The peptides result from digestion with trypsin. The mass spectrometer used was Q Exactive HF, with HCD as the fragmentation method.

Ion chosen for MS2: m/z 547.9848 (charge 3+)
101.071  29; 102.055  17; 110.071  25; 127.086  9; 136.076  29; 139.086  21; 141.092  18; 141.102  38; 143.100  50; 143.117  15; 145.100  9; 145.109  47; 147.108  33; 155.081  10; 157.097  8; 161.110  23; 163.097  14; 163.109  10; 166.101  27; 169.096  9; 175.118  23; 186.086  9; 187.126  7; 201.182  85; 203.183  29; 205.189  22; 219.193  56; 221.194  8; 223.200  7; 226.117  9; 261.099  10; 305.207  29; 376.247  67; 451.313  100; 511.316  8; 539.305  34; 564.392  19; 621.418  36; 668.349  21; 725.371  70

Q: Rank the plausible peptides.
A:
1. [+304.2054]-AYEGPAQGIK[+304.2054]	firm, 99%

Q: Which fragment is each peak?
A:
451.313 → y1
725.371 → b4
376.247 → b1
621.418 → y3
539.305 → b2
101.071 → imm. Q
305.207 → whole tag
136.076 → imm. Y
668.349 → b3
564.392 → y2
102.055 → imm. E
226.117 → internal GPA
511.316 → a2